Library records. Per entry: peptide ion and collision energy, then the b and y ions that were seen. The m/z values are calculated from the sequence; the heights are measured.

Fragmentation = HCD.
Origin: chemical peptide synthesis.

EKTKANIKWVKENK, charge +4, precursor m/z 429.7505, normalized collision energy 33
147.113 35 y1
258.145 7 b2
259.650 9 y4^2+
261.156 62 y2
348.878 2 y8^3+
359.193 2 b3
386.893 4 y9^3+
390.198 58 y3
393.229 18 b7^2+
402.224 21 y6^2+
410.572 8 y10^3+
453.270 13 y11^3+
457.277 11 b8^2+
466.272 35 y7^2+
485.949 4 b12^3+
486.952 48 y12^3+
487.287 39 b4
518.293 100 y4
522.814 15 y8^2+
523.963 36 b13^3+
529.651 9 y13^3+
550.317 5 b9^2+
579.835 14 y9^2+
599.851 6 b10^2+
615.354 48 y10^2+
617.362 31 y5
672.367 4 b6
679.401 9 y11^2+
729.925 4 y12^2+
785.441 9 b13^2+
785.452 9 b7
803.441 39 y6
913.547 2 b8
931.536 8 y7

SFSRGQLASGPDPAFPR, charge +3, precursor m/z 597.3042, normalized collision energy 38
175.119 7 y1
235.108 3 b2
272.172 10 y2
294.169 12 y5^2+
332.164 1 b6^2+
388.706 1 b7^2+
400.208 1 y7^2+
419.240 7 y3
478.241 3 b4
490.277 12 y4
535.262 2 b5
587.330 100 y5
663.321 18 b6
702.357 5 y6
776.405 9 b7
778.402 1 y15^2+
799.410 5 y7
847.442 5 b8
856.431 5 y8
934.474 3 b9
943.463 9 y9
991.496 6 b10
1014.500 2 y10
1203.575 2 b12

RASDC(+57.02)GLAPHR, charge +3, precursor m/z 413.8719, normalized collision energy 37
156.593 4 y2^2+
158.092 6 b3^2+
175.119 67 y1
205.119 24 y3^2+
228.146 6 b2
240.638 3 y4^2+
295.621 2 b5^2+
312.178 30 y2
315.178 10 b3
409.231 99 y3
430.204 57 b4
480.268 55 y4
590.235 13 b5
593.352 10 y5
647.257 100 b6
650.373 11 y6
760.341 14 b7
810.404 1 y7
831.378 1 b8

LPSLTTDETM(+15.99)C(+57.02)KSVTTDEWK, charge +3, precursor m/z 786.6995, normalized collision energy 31
147.113 47 y1
211.144 44 b2
289.134 12 y4^2+
298.176 58 b3
333.192 77 y2
411.260 13 b4
462.235 14 y3
577.262 16 y4
678.309 22 y5
700.813 14 y11^2+
751.337 26 y12^2+
779.357 32 y6
815.858 22 y13^2+
857.425 12 b8
873.371 31 y14^2+
878.425 16 y7
923.895 56 y15^2+
965.457 65 y8
974.419 100 y16^2+
1030.961 44 y17^2+
1074.477 98 y18^2+
1123.004 32 y19^2+
1253.583 13 y10

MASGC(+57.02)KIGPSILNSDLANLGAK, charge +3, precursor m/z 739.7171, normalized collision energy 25
147.113 3 y1
203.085 32 b2
218.150 3 y2
275.171 11 y3
290.117 7 b3
343.713 1 y7^2+
347.138 1 b4
388.255 7 y4
444.743 1 y9^2+
451.715 1 b9^2+
495.231 11 b10^2+
501.764 3 y10^2+
502.298 14 y5
507.169 6 b5
551.773 23 b11^2+
558.306 6 y11^2+
573.336 31 y6
608.315 13 b12^2+
614.848 1 y12^2+
635.264 5 b6
665.336 11 b13^2+
686.420 25 y7
706.891 4 y14^2+
708.852 8 b14^2+
735.402 4 y15^2+
748.348 18 b7
766.366 8 b15^2+
791.944 1 y16^2+
801.446 34 y8
805.370 9 b8
822.908 2 b16^2+
855.991 5 y17^2+
858.426 1 b17^2+
888.479 54 y9
915.448 2 b18^2+
936.006 4 y18^2+
964.517 10 y19^2+
971.990 3 b19^2+
989.454 18 b10
1000.501 6 b20^2+
1002.521 100 y10
1008.033 54 y20^2+
1043.552 18 y21^2+
1102.538 33 b11
1115.605 29 y11
1215.622 9 b12
1228.690 2 y12
1315.722 2 y13
1329.665 1 b13
1412.774 2 y14
1469.796 5 y15
1531.724 1 b15
1582.880 1 y16

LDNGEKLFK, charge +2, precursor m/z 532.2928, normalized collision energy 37
147.113 100 y1
229.118 68 b2
294.181 74 y2
343.161 6 b3
361.216 16 y6^2+
400.183 3 b4
407.265 50 y3
418.237 31 y7^2+
475.751 29 y8^2+
529.225 8 b5
535.360 48 y4
657.320 50 b6
664.403 14 y5
721.424 72 y6
770.404 13 b7
835.467 65 y7
917.473 6 b8
950.494 78 y8

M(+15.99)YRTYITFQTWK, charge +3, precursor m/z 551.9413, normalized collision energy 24
147.113 3 y1
333.192 6 y2
355.187 9 y5^2+
366.163 15 b5^2+
405.711 15 y6^2+
422.705 12 b6^2+
434.240 13 y3
462.253 2 y7^2+
467.207 3 b3
473.229 15 b7^2+
562.298 27 y4
568.255 3 b4
672.359 11 y10^2+
709.367 51 y5
731.318 72 b5
753.891 3 y11^2+
810.414 100 y6
844.402 35 b6
923.499 11 y7
945.450 13 b7

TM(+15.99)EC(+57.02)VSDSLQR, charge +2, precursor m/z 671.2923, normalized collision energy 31
175.119 16 y1
249.090 69 b2
303.178 10 y2
378.133 29 b3
416.262 7 y3
482.729 2 y8^2+
503.294 34 y4
538.164 12 b4
618.321 19 y5
620.768 9 y10^2+
637.232 5 b5
705.353 95 y6
804.421 46 y7
964.452 53 y8
1093.494 100 y9

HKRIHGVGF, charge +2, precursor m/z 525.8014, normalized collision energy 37
166.086 36 y1
223.108 54 y2
336.706 49 b5^2+
365.217 100 b6^2+
414.751 65 b7^2+
443.262 51 b8^2+
785.442 55 y7
913.537 100 y8

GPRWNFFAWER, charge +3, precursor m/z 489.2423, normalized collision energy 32
155.081 1 b2
175.119 24 y1
245.624 1 y3^2+
281.143 1 y4^2+
304.162 12 y2
306.156 2 b5^2+
311.183 5 b3
354.677 1 y5^2+
379.690 5 b6^2+
490.241 49 y3
497.262 3 b4
561.278 100 y4
611.305 26 b5
656.323 2 y9^2+
708.346 41 y5
758.373 31 b6
855.415 4 y6
905.442 2 b7
976.479 2 b8

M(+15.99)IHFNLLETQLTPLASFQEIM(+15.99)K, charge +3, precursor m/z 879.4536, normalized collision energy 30
147.113 9 y1
294.148 17 y2
398.186 4 b3
407.232 4 y3
507.758 21 b8^2+
536.275 5 y4
590.308 39 y10^2+
622.311 5 b10^2+
659.297 14 b5
664.333 6 y5
678.853 6 b11^2+
729.376 9 b12^2+
772.381 48 b6
811.402 15 y6
834.445 15 b14^2+
885.465 45 b7
898.434 35 y7
969.471 37 y8
1014.508 52 b8
1082.555 5 y9
1179.608 100 y10
1243.614 24 b10
1280.656 17 y11
1356.698 5 b11

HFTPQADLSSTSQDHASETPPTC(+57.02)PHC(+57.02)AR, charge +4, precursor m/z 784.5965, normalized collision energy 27
175.119 2 y1
285.135 28 b2
320.653 13 y5^2+
386.182 16 b3
399.182 2 b7^2+
400.668 3 y6^2+
406.187 2 y3
455.725 2 b8^2+
499.241 3 b9^2+
540.905 3 y14^3+
543.246 1 y4
548.245 55 y9^2+
598.769 2 y10^2+
611.294 2 b5
640.298 29 y5
682.331 2 b6
706.806 3 y12^2+
742.324 8 y13^2+
779.352 2 b22^3+
780.343 100 y21^3+
797.358 11 b7
800.329 10 y6
810.854 2 y14^2+
826.869 2 b15^2+
862.387 5 b16^2+
868.367 2 y15^2+
901.377 8 y7
910.442 3 b8
910.733 2 b25^3+
917.401 28 y25^3+
932.397 2 y16^2+
951.084 23 y26^3+
970.424 10 b18^2+
975.913 5 y17^2+
997.474 2 b9
998.430 14 y8
1020.948 34 b19^2+
1026.437 6 y18^2+
1069.953 10 y19^2+
1095.482 15 y9
1113.469 12 y20^2+
1227.524 5 y22^2+
1263.043 6 y23^2+
1412.604 2 y12

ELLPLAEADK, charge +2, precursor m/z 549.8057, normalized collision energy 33
147.113 4 y1
243.134 65 b2
262.140 3 y2
323.674 1 y6^2+
333.177 8 y3
356.218 3 b3
372.200 80 y7^2+
428.742 8 y8^2+
453.271 1 b4
462.219 8 y4
533.257 25 y5
646.341 14 y6
743.393 100 y7
856.477 14 y8
969.562 1 y9

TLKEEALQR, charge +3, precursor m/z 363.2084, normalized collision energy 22
152.092 2 y2^2+
175.119 11 y1
208.634 18 y3^2+
215.139 12 b2
236.642 1 b4^2+
244.153 4 y4^2+
301.163 7 b5^2+
303.178 90 y2
308.674 1 y5^2+
336.682 10 b6^2+
343.234 1 b3
373.196 1 y6^2+
393.224 1 b7^2+
416.262 65 y3
437.243 100 y7^2+
457.253 1 b8^2+
472.277 4 b4
487.299 18 y4
493.785 49 y8^2+
601.319 11 b5
616.341 7 y5
672.356 20 b6
745.384 15 y6
785.440 1 b7
873.479 1 y7